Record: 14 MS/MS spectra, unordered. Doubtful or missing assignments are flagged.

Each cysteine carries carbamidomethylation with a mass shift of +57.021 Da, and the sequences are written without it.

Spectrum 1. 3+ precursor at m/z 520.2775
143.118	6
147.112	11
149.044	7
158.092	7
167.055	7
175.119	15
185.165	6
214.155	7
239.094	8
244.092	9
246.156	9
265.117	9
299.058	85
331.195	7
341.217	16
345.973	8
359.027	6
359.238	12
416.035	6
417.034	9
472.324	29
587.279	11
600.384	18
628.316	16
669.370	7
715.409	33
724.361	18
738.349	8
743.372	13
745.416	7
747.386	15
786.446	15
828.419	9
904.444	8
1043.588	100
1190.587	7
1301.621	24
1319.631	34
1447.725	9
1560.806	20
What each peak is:
* 175.119 = y1+ +R
* 246.156 = y2+ +A
* 359.238 = y3+ +L
* 472.324 = y4+ +L
* 600.384 = y5+ +Q
* 715.409 = y6+ +D
* 786.446 = y7+ +A
* 158.092 = y1-NH3+
* 628.316 = y11-NH3++
Assignment: GKTEQQTADQLLAR, firm
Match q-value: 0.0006

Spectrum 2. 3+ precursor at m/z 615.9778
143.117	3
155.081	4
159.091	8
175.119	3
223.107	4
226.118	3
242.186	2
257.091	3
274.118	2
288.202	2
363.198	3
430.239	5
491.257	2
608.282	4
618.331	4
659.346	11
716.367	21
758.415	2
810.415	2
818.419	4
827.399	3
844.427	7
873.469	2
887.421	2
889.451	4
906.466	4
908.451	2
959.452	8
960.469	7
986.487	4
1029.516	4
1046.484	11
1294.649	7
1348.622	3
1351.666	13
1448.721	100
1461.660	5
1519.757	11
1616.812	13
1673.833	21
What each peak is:
* 175.119 = y1+ +R
* 1294.649 = y13+
* 1351.666 = y14+ +G
* 1448.721 = y15+ +P
* 1519.757 = y16+ +A
* 1616.812 = y17+ +P
* 1673.833 = y18+ +G
* 155.081 = b2-H2O+
* 827.399 = b19-H2O++
* 226.118 = internal GPA
Assignment: ATGPAPGPTGEREPAAGPGR, good
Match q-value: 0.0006

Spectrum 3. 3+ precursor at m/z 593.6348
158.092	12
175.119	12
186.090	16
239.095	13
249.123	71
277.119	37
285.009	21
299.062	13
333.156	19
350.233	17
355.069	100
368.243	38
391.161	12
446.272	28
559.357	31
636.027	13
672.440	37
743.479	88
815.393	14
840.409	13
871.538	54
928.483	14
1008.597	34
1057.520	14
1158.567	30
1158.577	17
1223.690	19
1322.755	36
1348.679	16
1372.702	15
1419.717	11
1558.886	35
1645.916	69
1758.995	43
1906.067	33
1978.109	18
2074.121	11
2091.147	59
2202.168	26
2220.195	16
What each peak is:
* 175.119 = y1+ +R
* 815.393 = y6+
* 928.483 = y7+ +L
* 1057.520 = y8+ +E
* 1158.577 = y9+ +T
* 1372.702 = y11+ +TL
* 840.409 = y14++ +SGY
* 158.092 = y1-NH3+
Assignment: VSGYTLTELSMHWVR, good
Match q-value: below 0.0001

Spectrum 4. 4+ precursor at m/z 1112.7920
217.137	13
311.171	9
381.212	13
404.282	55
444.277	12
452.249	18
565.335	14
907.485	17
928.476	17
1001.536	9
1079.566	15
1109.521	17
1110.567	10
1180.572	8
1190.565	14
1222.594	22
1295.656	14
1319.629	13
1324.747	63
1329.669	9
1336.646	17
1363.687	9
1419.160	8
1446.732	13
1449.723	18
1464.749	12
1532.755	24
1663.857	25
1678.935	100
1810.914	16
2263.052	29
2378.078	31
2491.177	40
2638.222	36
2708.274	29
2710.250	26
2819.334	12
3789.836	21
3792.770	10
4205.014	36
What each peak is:
* 381.212 = y3+ +SFK
* 452.249 = y4+ +A
* 565.335 = y5+ +I
* 907.485 = y8+ +DQV
* 1079.566 = y10+ +TA
* 1295.656 = y12+ +TD
* 2263.052 = y20+
* 2378.078 = y21+ +D
* 2491.177 = y22+ +I
* 2638.222 = y23+ +F
* 1319.629 = y23++
* 1419.160 = y25++ +QA
* 3789.836 = y34+
* 1363.687 = b13+
* 1464.749 = b14+ +T
* 1810.914 = b17+ +FQA
* 1446.732 = b14-H2O+
* 2819.334 = b25-NH3+
* 217.137 = a2+
Assignment: IMSLVDPNHSGLVTFQAFIDFMSRETTDTDTADQVIASFK, good
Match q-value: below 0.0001

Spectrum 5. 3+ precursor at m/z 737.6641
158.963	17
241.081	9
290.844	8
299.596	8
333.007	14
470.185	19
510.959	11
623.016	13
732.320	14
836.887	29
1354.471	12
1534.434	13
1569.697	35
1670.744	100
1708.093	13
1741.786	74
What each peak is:
* 1569.697 = y14+
* 1670.744 = y15+ +T
* 1741.786 = y16+ +A
* 470.185 = b4+
Assignment: (pyro)-QTQEATNDQNRGTETHGQGR, tentative

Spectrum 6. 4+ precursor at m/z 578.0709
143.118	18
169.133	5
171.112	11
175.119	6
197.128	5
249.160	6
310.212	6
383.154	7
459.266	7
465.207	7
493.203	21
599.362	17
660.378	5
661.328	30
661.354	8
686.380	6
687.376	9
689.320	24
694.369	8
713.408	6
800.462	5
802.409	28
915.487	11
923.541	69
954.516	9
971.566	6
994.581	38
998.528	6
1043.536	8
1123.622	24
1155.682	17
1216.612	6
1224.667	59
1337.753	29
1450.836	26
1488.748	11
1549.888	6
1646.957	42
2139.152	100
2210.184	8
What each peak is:
* 175.119 = y1+ +R
* 1646.957 = y15+
* 2139.152 = y19+
* 2210.184 = y20+ +A
* 171.112 = b2+ +VA
* 143.118 = a2+
* 493.203 = internal PEEH
Assignment: VAPEEHPILLTEAPLNPKANR, good
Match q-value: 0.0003

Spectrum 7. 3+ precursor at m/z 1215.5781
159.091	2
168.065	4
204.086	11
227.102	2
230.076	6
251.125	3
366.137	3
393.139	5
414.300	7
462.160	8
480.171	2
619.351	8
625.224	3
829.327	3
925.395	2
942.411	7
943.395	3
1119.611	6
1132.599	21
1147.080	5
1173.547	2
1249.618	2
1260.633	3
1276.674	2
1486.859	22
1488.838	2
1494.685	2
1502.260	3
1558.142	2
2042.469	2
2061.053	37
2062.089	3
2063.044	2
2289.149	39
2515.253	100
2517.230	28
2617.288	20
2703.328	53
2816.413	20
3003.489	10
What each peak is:
* 619.351 = y5+
* 1132.599 = y10+
* 2061.053 = y18+
* 2289.149 = y20+ +PM
* 2515.253 = y22+ +PE
* 2703.328 = y24+ +ST
* 2816.413 = y25+ +L
* 230.076 = b2+ +ND
* 393.139 = b3+ +Y
* 480.171 = b4+ +S
* 1249.618 = y22-NH3++
* 462.160 = b4-H2O+
* 625.224 = b5-H2O+
* 227.102 = internal PE
* 159.091 = immonium W
Assignment: NDYSYWLSTPEPMPMSM(ox)QPLKGQSIQPFISR, fair; alternatively NDYSYWLSTPEPMPM(ox)SMQPLKGQSIQPFISR, speculative
The doubt is over which residue is modified.

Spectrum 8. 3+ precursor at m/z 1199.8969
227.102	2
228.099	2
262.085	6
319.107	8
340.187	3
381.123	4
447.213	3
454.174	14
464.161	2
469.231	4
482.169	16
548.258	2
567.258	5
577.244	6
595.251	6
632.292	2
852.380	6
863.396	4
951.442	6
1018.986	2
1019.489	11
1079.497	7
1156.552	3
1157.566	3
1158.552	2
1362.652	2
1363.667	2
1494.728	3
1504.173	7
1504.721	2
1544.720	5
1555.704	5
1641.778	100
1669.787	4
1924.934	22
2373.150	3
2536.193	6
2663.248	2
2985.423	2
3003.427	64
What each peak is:
* 548.258 = y4+
* 863.396 = y7+ +SVE
* 1019.489 = y9+ +GV
* 1156.552 = y10+ +H
* 1544.720 = y13+ +PYQ
* 1641.778 = y14+ +P
* 1924.934 = y17+ +PSV
* 3003.427 = y26+
* 262.085 = b2+ +TC
* 319.107 = b3+ +G
* 482.169 = b4+ +Y
* 595.251 = b5+ +I
* 2985.423 = y26-H2O+
* 464.161 = b4-H2O+
* 577.244 = b5-H2O+
* 454.174 = a4+
* 567.258 = a5+
* 227.102 = internal PE
* 340.187 = internal IPE
* 381.123 = internal CGY
* 469.231 = internal PELE
* 632.292 = internal PELEY
Assignment: TCGYIPELEYGYVQPSVPPYQHGVSVEVNCR, good
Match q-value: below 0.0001

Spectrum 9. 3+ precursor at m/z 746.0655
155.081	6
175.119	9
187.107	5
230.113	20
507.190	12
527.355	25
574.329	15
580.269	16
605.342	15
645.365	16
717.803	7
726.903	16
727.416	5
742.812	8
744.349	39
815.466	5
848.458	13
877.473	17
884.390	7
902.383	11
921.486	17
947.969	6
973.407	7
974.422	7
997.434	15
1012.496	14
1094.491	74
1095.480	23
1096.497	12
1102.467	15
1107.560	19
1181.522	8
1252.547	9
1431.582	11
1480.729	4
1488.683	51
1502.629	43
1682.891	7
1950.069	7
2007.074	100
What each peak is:
* 527.355 = y5+
* 726.903 = y14++
* 1682.891 = y16+ +TE
* 877.473 = y17++ +A
* 1950.069 = y19+ +PV
* 2007.074 = y20+ +G
* 230.113 = b2+ +TQ
Assignment: TQGPVATEPDKDQGSVVPGLLK, good
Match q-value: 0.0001

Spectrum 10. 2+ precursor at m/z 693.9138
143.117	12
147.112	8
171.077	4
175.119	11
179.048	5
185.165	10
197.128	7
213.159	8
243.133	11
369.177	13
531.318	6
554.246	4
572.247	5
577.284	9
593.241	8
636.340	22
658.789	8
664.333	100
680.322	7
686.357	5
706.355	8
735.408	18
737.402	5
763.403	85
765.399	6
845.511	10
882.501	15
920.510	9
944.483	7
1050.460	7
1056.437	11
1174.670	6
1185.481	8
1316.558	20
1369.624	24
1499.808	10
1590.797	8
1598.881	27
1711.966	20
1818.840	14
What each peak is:
* 147.112 = y1+ +K
* 531.318 = y5+
* 845.511 = y8+ +SKV
* 1174.670 = y11+ +TEV
* 213.159 = b2+ +VI
* 185.165 = a2+
Assignment: VITEVSKVPSLSK, good
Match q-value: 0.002

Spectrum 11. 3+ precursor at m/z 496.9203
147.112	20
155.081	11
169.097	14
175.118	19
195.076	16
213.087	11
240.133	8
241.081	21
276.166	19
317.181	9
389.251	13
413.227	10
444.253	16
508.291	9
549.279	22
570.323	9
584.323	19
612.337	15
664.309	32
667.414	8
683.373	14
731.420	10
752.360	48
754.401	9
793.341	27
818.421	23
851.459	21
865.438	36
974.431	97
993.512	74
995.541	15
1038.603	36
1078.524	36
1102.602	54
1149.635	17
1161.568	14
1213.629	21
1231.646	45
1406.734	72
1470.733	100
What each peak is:
* 147.112 = y1+ +K
* 731.420 = y6+
* 444.253 = y7++ +R
* 508.291 = y8++ +Q
* 1102.602 = y9+ +S
* 1231.646 = y10+ +E
* 667.414 = y6-CH4SO+
* 1038.603 = y9-CH4SO+
* 1213.629 = y10-H2O+
* 241.081 = b2-NH3+
* 1078.524 = b9-H2O+
Assignment: QEESQRPIQM(ox)VK, firm
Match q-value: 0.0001

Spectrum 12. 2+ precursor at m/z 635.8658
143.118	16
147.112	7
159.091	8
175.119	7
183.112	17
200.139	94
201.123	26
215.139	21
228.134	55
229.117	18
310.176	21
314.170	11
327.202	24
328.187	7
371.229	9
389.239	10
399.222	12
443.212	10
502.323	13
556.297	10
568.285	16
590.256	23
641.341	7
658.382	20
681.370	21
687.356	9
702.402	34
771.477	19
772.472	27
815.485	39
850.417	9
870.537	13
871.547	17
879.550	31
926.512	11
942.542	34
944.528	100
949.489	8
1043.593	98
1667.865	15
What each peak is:
* 147.112 = y1+ +K
* 389.239 = y3+ +EL
* 502.323 = y4+ +L
* 702.402 = y6+ +AE
* 815.485 = y7+ +L
* 944.528 = y8+ +E
* 1043.593 = y9+ +V
* 228.134 = b2+ +NL
* 327.202 = b3+ +V
* 371.229 = y3-H2O+
* 926.512 = y8-H2O+
* 310.176 = b3-NH3+
* 200.139 = a2+
* 201.123 = internal VE-CO
* 229.117 = internal VE
* 314.170 = internal ELA
* 443.212 = internal ELAE
Assignment: NLVELAELELK, firm
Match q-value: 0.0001

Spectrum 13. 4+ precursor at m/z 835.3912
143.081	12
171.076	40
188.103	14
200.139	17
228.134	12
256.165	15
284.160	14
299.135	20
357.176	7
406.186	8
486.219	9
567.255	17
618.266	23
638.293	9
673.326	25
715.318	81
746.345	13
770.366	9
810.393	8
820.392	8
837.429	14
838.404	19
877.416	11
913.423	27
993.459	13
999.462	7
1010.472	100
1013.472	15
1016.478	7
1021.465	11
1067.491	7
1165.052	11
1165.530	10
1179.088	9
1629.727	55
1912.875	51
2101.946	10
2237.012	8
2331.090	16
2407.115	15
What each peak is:
* 406.186 = y3+ +ACR
* 618.266 = y5+ +PD
* 715.318 = y6+ +P
* 913.423 = y8+ +PT
* 1010.472 = y9+ +P
* 746.345 = y26++++
* 228.134 = b2+ +NL
* 357.176 = b3+ +E
* 486.219 = b4+ +E
* 1165.052 = b20++
* 838.404 = y15-NH3++
* 1629.727 = b14-NH3+
* 200.139 = a2+
Assignment: NLEEVEFCVEDKPGTHFTPVPPTPPDACR, good
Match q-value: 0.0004

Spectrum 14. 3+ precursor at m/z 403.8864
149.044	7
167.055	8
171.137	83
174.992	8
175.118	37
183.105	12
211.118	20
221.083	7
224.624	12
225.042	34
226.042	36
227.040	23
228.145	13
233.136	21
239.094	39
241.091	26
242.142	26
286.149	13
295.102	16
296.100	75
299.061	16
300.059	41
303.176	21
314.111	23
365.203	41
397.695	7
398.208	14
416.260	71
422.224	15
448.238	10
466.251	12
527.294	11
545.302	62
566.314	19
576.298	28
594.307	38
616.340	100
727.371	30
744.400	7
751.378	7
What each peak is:
* 175.118 = y1+ +R
* 303.176 = y2+ +Q
* 416.260 = y3+ +L
* 545.302 = y4+ +E
* 616.340 = y5+ +A
* 744.400 = y6+ +Q
* 228.145 = b2+ +AR
* 365.203 = b3+ +H
* 183.105 = b3++
* 466.251 = b4+ +T
* 594.307 = b5+ +Q
* 397.695 = b7++ +AE
* 286.149 = y2-NH3+
* 527.294 = y4-H2O+
* 727.371 = y6-NH3+
* 211.118 = b2-NH3+
* 448.238 = b4-H2O+
* 224.624 = b4-H2O++
* 576.298 = b5-H2O+
* 566.314 = a5+
* 398.208 = precursor-NH3+++
Assignment: ARHTQAELQR, firm
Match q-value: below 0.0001

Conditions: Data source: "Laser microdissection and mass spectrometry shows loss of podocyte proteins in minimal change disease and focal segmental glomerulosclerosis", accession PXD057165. Sample: Homo sapiens. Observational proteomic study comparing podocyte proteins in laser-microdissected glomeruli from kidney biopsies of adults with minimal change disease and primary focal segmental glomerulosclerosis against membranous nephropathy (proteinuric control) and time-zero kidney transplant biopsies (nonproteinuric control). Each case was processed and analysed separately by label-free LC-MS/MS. Peptides were produced with trypsin as the protease. Mass spectrometer used: Q Exactive.